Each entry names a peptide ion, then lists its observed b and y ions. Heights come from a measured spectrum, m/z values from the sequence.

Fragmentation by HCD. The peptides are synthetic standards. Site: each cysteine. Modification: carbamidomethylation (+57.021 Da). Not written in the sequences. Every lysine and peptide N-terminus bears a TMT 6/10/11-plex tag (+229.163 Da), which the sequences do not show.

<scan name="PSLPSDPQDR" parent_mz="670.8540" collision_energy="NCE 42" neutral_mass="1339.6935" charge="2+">
<x>175.1190 290.1459 359.1617 414.2550 418.2045 515.2573 527.3391 711.4238 814.3690 826.4508</x>
<abundance>320 30 10 220 10 999 160 20 30 150</abundance>
<assignment>"y1" "y2" "y6^2" "b2" "y3" "y4" "b3" "b5" "y7" "b6"</assignment>
</scan>

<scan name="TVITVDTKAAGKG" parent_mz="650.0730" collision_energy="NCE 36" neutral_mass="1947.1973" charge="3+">
<x>331.2179 430.2863 490.3187 543.3704 545.8528 561.3558 632.3929 703.4244 759.9664 809.5006 858.5134</x>
<abundance>599 500 100 200 999 200 100 100 200 100 300</abundance>
<assignment>"b1" "b2" "y3" "b3" "y7^2" "y4" "y5" "y10^2" "y11^2" "y12^2" "b6"</assignment>
</scan>

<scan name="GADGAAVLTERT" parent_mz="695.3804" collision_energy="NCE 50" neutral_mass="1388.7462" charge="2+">
<x>120.0655 276.1666 287.1917 358.2288 405.2092 473.2557 506.2569 530.2772 601.3143 619.3409 672.3514 718.4094 771.4199 789.4465 884.5039 917.5051 1114.5941</x>
<abundance>60 360 529 260 120 799 30 509 999 20 879 10 170 10 20 70 10</abundance>
<assignment>"y1" "y2" "b1" "b2" "y3" "b3" "y4" "b4" "b5" "y5" "b6" "y6" "b7" "y7" "b8" "y9" "b10"</assignment>
</scan>

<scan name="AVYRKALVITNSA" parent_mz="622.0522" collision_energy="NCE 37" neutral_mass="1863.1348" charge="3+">
<x>177.0870 291.1299 301.2073 360.2237 392.1776 400.2757 538.8527 574.3712 604.3301 630.9133 680.4474 736.9895 782.4746 787.5134 844.5348</x>
<abundance>911 176 206 59 88 147 29 206 118 735 999 529 59 323 470</abundance>
<assignment>"y2" "y3" "b1" "b4^2" "y4" "b2" "b5^2" "b6^2" "y6" "b7^2" "b8^2" "b9^2" "y12^2" "b10^2" "b11^2"</assignment>
</scan>

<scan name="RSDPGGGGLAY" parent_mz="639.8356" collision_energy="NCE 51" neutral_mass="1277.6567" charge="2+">
<x>182.0812 253.1183 386.2713 400.2166 428.7274 457.2381 473.3033 588.3303 799.4260 856.4474 913.4689</x>
<abundance>777 97 222 125 153 69 139 999 28 125 125</abundance>
<assignment>"y1" "y2" "b1" "b6^2" "b7^2" "b8^2" "b2" "b3" "b6" "b7" "b8"</assignment>
</scan>

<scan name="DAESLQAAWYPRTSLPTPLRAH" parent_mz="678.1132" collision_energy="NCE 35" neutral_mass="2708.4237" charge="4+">
<x>156.0768 227.1139 297.1795 345.1971 347.7034 383.2150 396.2298 416.2343 496.2990 545.2769 593.3518 632.3089 673.3886 694.3995 745.3929 754.9202 791.4523 809.4148 828.4464 847.9599 859.9386 873.4515 883.4785 903.4547 918.9970 944.4886 959.9966 983.0263 1015.5258 1059.0469 1092.6160 1201.6051</x>
<abundance>160 60 360 90 30 50 110 100 70 330 739 999 240 100 390 200 220 10 10 370 10 120 270 140 290 70 120 100 90 10 10 10</abundance>
<assignment>"y1" "y2" "y5^2" "b1" "y6^2" "y3" "y7^2" "b2" "y4" "b3" "y5" "b4" "y12^2" "y6" "b5" "y13^2" "y7" "b12^2" "b20^3" "y14^2" "b13^2" "b6" "y15^2" "b14^2" "y16^2" "b7" "b15^2" "y17^2" "b8" "b17^2" "y10" "b9"</assignment>
</scan>

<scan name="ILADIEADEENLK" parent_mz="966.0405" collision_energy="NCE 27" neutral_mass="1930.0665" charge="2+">
<x>343.2543 376.2757 456.3383 489.3598 527.3754 603.4027 642.4024 732.4453 755.4865 794.9170 861.4879 884.5291 955.5662 976.5148 1047.5520 1070.5931 1176.5946 1199.6357 1289.6786 1328.6783 1404.7056 1442.7212 1475.7427 1555.8053 1588.8268</x>
<abundance>589 380 430 140 350 230 999 170 340 30 509 390 190 190 350 460 370 120 679 160 260 110 280 180 390</abundance>
<assignment>"b1" "y1" "b2" "y2" "b3" "y3" "b4" "y4" "b5" "y12^2" "y5" "b6" "b7" "y6" "y7" "b8" "y8" "b9" "y9" "b10" "y10" "b11" "y11" "b12" "y12"</assignment>
</scan>

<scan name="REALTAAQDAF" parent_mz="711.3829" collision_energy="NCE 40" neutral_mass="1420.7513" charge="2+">
<x>166.0863 237.1234 386.2713 400.7450 436.2636 471.7821 515.3139 535.8114 586.3510 593.3249 699.4351 800.4828 871.5199 942.5570 1070.6156 1185.6425</x>
<abundance>999 240 260 509 709 480 120 350 120 809 140 230 360 280 50 70</abundance>
<assignment>"y1" "y2" "b1" "b5^2" "b6^2" "b7^2" "b2" "b8^2" "b3" "b9^2" "b4" "b5" "b6" "b7" "b8" "b9"</assignment>
</scan>

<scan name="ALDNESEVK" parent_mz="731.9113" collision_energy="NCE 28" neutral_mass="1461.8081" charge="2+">
<x>301.2073 376.2757 414.2914 475.3441 529.3184 604.3867 643.3613 691.4188 772.4039 820.4614 859.4359 934.5043 988.4785 1049.5312 1087.5469 1162.6154</x>
<abundance>420 519 250 350 999 90 100 290 230 70 70 519 200 150 130 160</abundance>
<assignment>"b1" "y1" "b2" "y2" "b3" "y3" "b4" "y4" "b5" "y5" "b6" "y6" "b7" "y7" "b8" "y8"</assignment>
</scan>